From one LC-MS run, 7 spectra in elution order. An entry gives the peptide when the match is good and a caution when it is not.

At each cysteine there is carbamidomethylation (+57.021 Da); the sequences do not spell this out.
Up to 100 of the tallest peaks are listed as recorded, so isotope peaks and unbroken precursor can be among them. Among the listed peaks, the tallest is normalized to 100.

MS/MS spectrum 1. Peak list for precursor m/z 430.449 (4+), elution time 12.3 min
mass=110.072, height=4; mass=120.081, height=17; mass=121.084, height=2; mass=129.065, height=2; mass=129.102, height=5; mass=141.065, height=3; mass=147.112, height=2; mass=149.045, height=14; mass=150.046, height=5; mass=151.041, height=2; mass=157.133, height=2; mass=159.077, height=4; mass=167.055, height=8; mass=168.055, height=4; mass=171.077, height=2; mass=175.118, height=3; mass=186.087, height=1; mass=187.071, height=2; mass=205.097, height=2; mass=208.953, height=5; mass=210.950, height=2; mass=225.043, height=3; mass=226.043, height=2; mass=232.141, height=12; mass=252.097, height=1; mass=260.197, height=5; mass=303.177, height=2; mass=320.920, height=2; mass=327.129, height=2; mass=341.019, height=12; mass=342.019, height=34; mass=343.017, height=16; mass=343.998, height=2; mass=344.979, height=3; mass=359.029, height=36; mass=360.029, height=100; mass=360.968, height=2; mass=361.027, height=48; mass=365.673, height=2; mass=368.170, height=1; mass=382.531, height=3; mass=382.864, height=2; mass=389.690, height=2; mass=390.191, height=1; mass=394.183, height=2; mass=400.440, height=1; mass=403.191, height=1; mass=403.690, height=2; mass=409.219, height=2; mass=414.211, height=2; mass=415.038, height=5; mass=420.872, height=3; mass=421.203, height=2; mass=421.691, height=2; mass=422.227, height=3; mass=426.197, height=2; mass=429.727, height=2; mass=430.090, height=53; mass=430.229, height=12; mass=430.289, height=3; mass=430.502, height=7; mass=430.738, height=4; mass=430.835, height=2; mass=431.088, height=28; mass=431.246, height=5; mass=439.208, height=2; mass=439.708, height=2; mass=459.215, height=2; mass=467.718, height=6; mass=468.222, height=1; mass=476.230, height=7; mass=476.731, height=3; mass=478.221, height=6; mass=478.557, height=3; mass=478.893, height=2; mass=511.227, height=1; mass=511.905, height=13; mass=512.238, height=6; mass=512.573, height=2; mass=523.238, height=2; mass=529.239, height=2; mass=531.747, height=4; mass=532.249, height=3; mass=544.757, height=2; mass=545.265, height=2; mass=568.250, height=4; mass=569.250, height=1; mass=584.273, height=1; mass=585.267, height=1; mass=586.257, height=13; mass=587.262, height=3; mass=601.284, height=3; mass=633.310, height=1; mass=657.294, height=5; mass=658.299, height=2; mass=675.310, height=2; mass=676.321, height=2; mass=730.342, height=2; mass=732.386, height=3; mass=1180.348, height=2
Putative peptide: FGQGAHHAAGQAGN(-nh3)EAGR [0.75]
Neutral mass: 1717.767 Da
Ions assigned: 175.12: y1 +R, 232.14: y2 +G, 303.18: y3 +A, 529.24: y5 +N(-nh3)E, 586.26: y6 +G, 657.29: y7 +A, 421.69: y9++ +GQ, 205.10: b2 +FG, 368.17: b7++, 403.69: b8++ +A, 439.21: b9++ +A, 467.72: b10++ +G, 531.75: b11++ +Q, 414.21: y4-H2O, 511.23: y5-H2O, 568.25: y6-H2O, 523.24: b11-NH3++, 426.20: parent-NH3++++, 110.07: immonium H, 120.08: immonium F, 121.08: immonium F iso1, 439.71: b9++ iso1, 468.22: b10++ iso1, 532.25: b11++ iso1, 569.25: y6-H2O iso1, 587.26: y6 iso1, 658.30: y7 iso1

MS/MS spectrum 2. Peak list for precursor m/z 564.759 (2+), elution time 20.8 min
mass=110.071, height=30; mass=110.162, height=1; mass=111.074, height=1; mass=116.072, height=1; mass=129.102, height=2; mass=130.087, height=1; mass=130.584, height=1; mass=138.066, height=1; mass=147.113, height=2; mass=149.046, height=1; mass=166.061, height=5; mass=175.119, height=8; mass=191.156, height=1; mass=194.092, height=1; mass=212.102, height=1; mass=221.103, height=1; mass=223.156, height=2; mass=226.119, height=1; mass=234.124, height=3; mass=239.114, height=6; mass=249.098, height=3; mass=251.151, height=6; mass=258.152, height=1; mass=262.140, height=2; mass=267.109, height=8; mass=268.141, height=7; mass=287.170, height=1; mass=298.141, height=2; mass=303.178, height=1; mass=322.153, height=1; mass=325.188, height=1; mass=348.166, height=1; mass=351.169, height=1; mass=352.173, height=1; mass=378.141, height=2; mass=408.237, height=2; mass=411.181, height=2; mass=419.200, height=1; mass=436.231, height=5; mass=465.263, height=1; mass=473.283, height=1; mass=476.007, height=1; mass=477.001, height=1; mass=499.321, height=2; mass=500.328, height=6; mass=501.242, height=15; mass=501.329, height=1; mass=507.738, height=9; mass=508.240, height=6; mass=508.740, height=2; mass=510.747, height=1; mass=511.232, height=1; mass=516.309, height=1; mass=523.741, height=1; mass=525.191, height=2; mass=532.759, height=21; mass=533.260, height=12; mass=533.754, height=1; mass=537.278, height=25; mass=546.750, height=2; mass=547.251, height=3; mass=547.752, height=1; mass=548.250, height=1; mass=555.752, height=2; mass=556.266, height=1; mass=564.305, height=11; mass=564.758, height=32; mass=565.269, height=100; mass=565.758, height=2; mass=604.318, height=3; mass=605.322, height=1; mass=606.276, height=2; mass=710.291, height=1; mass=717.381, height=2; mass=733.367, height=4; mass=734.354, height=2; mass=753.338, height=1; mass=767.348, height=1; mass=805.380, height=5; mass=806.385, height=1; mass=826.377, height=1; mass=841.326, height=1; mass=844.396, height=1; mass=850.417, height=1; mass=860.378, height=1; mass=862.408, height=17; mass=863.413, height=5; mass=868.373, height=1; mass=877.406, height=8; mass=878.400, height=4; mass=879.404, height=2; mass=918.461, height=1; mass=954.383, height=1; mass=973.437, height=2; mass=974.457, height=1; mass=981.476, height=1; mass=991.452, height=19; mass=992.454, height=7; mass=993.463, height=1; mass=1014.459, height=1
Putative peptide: HEEEMNALR [0.99]
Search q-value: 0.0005
Neutral mass: 1127.503 Da
Cleavage: one end was not made by the enzyme
Ions assigned: 175.12: y1 +R, 473.28: y4 +NAL, 604.32: y5 +M, 733.37: y6 +E, 862.41: y7 +E, 991.45: y8 +E, 267.11: b2 +HE, 525.19: b4 +EE, 844.40: y7-H2O, 973.44: y8-H2O, 249.10: b2-H2O, 378.14: b3-H2O, 239.11: a2, 555.75: parent-H2O++, 564.76: parent++, 110.07: immonium H, 111.07: immonium H iso1, 605.32: y5 iso1, 863.41: y7 iso1, 992.45: y8 iso1, 993.46: y8 iso2

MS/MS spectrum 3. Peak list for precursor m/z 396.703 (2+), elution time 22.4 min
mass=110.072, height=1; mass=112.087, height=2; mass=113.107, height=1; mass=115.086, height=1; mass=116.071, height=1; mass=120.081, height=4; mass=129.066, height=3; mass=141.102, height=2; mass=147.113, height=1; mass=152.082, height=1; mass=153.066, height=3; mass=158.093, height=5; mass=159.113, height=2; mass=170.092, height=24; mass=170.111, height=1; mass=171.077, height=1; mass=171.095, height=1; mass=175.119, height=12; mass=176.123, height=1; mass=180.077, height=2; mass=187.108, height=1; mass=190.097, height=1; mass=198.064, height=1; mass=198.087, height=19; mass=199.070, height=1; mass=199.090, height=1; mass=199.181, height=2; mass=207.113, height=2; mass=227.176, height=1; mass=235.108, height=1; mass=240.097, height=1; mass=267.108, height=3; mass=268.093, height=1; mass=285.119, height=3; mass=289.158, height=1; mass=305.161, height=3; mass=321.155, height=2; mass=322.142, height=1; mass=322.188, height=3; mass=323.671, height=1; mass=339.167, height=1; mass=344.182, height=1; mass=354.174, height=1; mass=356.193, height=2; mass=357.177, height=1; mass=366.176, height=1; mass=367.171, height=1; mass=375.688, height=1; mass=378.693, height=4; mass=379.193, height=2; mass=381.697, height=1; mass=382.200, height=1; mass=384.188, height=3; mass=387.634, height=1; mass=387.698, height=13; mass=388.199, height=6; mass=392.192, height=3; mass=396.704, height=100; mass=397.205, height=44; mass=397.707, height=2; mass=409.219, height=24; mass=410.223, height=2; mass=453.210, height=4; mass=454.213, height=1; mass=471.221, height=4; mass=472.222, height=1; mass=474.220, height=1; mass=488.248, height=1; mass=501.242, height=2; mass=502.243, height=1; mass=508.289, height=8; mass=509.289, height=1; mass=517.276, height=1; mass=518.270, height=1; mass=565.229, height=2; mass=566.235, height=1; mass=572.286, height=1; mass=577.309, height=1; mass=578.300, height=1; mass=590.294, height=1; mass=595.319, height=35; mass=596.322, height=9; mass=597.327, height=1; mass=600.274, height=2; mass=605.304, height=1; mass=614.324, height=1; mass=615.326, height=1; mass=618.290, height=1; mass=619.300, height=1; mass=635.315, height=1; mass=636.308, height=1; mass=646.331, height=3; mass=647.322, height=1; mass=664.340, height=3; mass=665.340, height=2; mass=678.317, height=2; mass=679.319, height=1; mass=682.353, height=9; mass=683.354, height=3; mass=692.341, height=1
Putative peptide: QS(-h2o)SVSFR [0.85]
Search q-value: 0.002
Neutral mass: 791.391 Da
Ions assigned: 175.12: y1 +R, 322.19: y2 +F, 409.22: y3 +S, 508.29: y4 +V, 595.32: y5 +S, 664.34: y6 +S(-h2o), 198.09: b2 +QS(-h2o), 285.12: b3 +S, 384.19: b4 +V, 471.22: b5 +S, 618.29: b6 +F, 158.09: y1-NH3, 305.16: y2-NH3, 392.19: y3-NH3, 577.31: y5-H2O, 289.16: y5-H2O++, 646.33: y6-H2O, 323.67: y6-H2O++, 180.08: b2-H2O, 267.11: b3-H2O, 268.09: b3-NH3, 366.18: b4-H2O, 453.21: b5-H2O, 600.27: b6-H2O, 170.09: a2, 356.19: a4, 590.29: a6, 387.70: parent-H2O++, 396.70: parent++, 159.11: internal-SV-CO, 187.11: internal-SV, 207.11: internal-SF-CO, 235.11: internal-SF, 112.09: immonium R-NH3, 120.08: immonium F, 171.10: a2 iso1, 176.12: y1 iso1, 199.09: b2 iso1, 388.20: parent-H2O++ iso1, 397.21: parent++ iso1, 397.71: parent++ iso2, 410.22: y3 iso1, 454.21: b5-H2O iso1, 472.22: b5 iso1, 509.29: y4 iso1, 596.32: y5 iso1, 597.33: y5 iso2, 665.34: y6 iso1

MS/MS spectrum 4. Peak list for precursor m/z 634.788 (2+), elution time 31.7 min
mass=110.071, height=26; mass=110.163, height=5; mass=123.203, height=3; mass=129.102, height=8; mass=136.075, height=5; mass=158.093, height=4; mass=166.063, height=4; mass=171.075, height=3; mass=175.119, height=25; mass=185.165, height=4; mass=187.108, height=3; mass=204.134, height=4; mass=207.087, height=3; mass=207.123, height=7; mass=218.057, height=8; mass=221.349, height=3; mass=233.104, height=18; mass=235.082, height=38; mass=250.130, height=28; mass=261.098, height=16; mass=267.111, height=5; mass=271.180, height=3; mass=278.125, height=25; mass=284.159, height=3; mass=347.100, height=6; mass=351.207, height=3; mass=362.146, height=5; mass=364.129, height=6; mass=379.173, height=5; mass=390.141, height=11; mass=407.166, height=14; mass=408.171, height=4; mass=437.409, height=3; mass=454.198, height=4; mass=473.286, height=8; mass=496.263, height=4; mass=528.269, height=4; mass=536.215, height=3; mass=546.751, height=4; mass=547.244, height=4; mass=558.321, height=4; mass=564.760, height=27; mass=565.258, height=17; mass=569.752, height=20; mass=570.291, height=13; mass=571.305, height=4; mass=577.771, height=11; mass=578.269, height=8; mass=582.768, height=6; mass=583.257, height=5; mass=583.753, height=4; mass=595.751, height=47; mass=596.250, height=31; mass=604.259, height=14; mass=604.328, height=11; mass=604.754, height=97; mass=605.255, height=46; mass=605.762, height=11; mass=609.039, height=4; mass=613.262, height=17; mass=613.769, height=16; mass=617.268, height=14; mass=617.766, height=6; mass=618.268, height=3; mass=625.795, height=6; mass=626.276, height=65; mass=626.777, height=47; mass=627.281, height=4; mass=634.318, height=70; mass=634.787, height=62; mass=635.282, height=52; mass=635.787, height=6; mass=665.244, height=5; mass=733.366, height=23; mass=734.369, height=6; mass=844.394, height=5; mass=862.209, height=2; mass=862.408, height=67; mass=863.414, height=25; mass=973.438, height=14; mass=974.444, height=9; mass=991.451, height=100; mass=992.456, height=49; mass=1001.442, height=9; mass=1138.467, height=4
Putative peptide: (+26)-NHEEEMNALR [0.80]
Neutral mass: 1267.561 Da
Ions assigned: 175.12: y1 +R, 473.29: y4 +NAL, 604.33: y5 +M, 733.37: y6 +E, 862.41: y7 +E, 991.45: y8 +E, 564.76: y9++ +H, 278.13: b2 +(+26)-NH, 407.17: b3 +E, 536.22: b4 +E, 665.24: b5 +E, 158.09: y1-NH3, 271.18: y2-NH3, 844.39: y7-H2O, 973.44: y8-H2O, 261.10: b2-NH3, 390.14: b3-NH3, 250.13: a2, 379.17: a3, 626.28: parent-NH3++, 634.79: parent++, 267.11: internal-HE, 110.07: immonium H, 408.17: b3 iso1, 565.26: y9++ iso1, 626.78: parent-NH3++ iso1, 627.28: parent-NH3++ iso2, 734.37: y6 iso1, 863.41: y7 iso1, 974.44: y8-H2O iso1, 992.46: y8 iso1

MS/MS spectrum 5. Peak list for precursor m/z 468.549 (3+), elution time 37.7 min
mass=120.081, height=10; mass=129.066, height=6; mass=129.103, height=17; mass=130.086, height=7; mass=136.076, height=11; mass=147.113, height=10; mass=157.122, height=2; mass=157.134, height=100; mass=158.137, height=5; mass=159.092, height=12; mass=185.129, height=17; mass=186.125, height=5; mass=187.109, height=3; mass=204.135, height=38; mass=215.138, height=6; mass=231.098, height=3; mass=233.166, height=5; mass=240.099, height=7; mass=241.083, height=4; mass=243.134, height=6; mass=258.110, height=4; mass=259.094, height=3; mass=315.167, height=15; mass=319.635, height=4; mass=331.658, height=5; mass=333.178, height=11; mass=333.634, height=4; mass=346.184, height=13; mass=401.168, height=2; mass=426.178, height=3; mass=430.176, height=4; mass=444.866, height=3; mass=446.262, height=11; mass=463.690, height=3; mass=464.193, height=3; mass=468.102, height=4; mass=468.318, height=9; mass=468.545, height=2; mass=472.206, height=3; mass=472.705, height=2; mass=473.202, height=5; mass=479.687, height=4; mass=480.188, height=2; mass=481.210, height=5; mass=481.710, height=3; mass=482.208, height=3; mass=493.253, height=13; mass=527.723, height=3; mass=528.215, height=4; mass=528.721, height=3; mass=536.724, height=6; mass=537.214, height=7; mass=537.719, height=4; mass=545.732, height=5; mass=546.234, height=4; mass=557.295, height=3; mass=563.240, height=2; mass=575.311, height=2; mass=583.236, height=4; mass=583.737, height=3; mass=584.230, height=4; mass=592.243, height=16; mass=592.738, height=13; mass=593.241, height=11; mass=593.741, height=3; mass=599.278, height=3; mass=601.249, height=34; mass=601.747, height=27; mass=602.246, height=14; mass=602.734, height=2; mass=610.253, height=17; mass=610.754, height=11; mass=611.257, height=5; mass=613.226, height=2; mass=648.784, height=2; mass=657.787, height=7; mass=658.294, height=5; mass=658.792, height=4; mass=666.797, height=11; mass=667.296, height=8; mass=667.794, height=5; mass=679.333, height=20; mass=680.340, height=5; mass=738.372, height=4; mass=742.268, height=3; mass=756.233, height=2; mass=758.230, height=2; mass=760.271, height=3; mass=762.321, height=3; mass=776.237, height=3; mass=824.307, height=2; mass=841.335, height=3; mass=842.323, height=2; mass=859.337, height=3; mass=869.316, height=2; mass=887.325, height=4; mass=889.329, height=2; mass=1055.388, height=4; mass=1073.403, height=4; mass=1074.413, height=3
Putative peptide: ALEESNYELEGK, carrying a sodium ion in place of a proton (+21.982 Da) at an undetermined site [0.90]
Neutral mass: 1402.625 Da
Ions assigned: 147.11: y1 +K, 204.14: y2 +G, 333.18: y3 +E, 446.26: y4 +L, 575.31: y5 +E, 738.37: y6 +Y, 545.73: y9++ +E(na)SN, 610.25: y10++ +E, 666.80: y11++ +L, 444.87: y11+++, 185.13: b2 +AL, 129.10: y1-H2O, 130.09: y1-NH3, 186.13: y2-H2O, 187.11: y2-NH3, 315.17: y3-H2O, 557.30: y5-H2O, 536.72: y9-H2O++, 537.21: y9-NH3++, 601.25: y10-H2O++, 657.79: y11-H2O++, 157.13: a2, 215.14: internal-LE-CO, 243.13: internal-LE, 136.08: immonium Y, 158.14: a2 iso1, 537.72: y9-NH3++ iso1, 546.23: y9++ iso1, 601.75: y10-H2O++ iso1, 602.25: y10-H2O++ iso2, 610.75: y10++ iso1, 611.26: y10++ iso2, 658.29: y11-H2O++ iso1, 658.79: y11-H2O++ iso2, 667.30: y11++ iso1, 667.79: y11++ iso2

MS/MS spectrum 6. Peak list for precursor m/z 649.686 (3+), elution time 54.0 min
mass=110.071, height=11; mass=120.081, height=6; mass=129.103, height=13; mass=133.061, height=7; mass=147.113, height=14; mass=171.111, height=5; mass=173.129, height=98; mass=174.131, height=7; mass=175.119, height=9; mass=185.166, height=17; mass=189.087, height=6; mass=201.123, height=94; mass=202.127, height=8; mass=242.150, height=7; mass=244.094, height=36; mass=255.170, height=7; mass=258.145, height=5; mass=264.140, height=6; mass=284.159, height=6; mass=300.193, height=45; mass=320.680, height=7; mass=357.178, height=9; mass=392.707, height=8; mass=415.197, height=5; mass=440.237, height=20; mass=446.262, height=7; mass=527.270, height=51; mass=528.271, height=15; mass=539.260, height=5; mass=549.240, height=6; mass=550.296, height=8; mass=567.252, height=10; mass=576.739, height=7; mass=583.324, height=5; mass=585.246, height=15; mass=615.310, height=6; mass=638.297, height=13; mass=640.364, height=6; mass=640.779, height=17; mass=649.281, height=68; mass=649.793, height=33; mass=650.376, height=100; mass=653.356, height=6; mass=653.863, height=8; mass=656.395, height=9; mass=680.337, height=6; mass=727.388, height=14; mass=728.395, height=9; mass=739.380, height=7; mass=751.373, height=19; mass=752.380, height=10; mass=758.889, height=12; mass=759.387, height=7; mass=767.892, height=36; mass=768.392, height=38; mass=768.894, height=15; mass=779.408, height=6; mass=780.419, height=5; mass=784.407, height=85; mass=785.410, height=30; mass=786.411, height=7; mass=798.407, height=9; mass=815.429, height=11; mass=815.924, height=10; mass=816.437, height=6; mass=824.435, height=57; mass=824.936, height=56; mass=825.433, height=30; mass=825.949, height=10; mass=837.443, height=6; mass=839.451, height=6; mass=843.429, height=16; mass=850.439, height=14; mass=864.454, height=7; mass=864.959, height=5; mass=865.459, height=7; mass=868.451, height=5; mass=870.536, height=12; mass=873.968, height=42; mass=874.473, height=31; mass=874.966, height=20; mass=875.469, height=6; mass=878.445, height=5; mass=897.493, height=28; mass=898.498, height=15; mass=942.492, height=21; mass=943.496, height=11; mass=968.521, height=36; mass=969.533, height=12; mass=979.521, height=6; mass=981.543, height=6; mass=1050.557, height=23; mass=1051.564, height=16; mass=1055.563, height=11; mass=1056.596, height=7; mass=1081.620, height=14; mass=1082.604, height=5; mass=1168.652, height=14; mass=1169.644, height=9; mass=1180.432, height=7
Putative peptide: SLVLGGDHSLAIGSISGHAR [0.99]
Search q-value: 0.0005
Neutral mass: 1946.036 Da
Cleavage: one end was not made by the enzyme
Ions assigned: 175.12: y1 +R, 440.24: y4 +GHA, 527.27: y5 +S, 264.14: y5++, 320.68: y6++ +I, 727.39: y7 +S, 784.41: y8 +G, 392.71: y8++, 897.49: y9 +I, 968.52: y10 +A, 1081.62: y11 +L, 1168.65: y12 +S, 653.36: y13++ +H, 739.38: y15++ +GD, 767.89: y16++ +G, 824.44: y17++ +L, 873.97: y18++ +V, 201.12: b2 +SL, 300.19: b3 +V, 779.41: b8, 979.52: b10 +SL, 1050.56: b11 +A, 758.89: y16-H2O++, 815.43: y17-H2O++, 173.13: a2, 171.11: internal-LG, 242.15: internal-AIG, 258.15: internal-IGS, 110.07: immonium H, 174.13: a2 iso1, 202.13: b2 iso1, 528.27: y5 iso1, 653.86: y13++ iso1, 728.40: y7 iso1, 759.39: y16-H2O++ iso1, 768.39: y16++ iso1, 768.89: y16++ iso2, 780.42: b8 iso1, 785.41: y8 iso1, 786.41: y8 iso2, 815.92: y17-H2O++ iso1, 824.94: y17++ iso1, 825.43: y17++ iso2, 874.47: y18++ iso1, 898.50: y9 iso1, 969.53: y10 iso1, 1051.56: b11 iso1

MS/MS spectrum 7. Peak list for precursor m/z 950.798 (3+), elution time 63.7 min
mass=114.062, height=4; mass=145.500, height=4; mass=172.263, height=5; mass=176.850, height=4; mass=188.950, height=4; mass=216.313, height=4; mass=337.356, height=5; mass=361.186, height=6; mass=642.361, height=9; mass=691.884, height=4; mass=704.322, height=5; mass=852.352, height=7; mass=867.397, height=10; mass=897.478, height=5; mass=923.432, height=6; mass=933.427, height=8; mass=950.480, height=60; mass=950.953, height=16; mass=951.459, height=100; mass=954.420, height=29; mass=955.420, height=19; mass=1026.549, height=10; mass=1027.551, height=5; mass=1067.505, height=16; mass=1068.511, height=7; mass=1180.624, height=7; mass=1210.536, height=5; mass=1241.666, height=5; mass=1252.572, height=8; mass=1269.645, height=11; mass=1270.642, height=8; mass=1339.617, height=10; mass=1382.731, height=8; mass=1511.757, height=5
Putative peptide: DSGILRPSTVNELESGQISYDEVGER [0.90]
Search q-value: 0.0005
Neutral mass: 2849.372 Da
Cleavage: one end was not made by the enzyme
Ions assigned: 361.19: y3 +GER, 704.32: y6 +DEV, 867.40: y7 +Y, 954.42: y8 +S, 1067.51: y9 +I, 1252.57: y11 +GQ, 1339.62: y12 +S, 642.36: b6, 1026.55: b10, 1269.65: b12 +NE, 1382.73: b13 +L, 1511.76: b14 +E, 955.42: y8 iso1, 1027.55: b10 iso1, 1068.51: y9 iso1, 1270.64: b12 iso1

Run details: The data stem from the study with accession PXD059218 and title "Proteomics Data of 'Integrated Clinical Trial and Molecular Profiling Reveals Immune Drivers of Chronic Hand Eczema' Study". In terms of species, the sample is from Homo sapiens. This study profiled chronic hand eczema patients and ran a placebo-controlled trial of dupilumab over 16 weeks. Shotgun proteomics was done on lesional skin biopsies at baseline and week 16, and on serum from patients and healthy donors. Recorded for this sample: material: skin. The digestion used trypsin. Spectra were acquired by HCD fragmentation; the instrument was Orbitrap Exploris 480.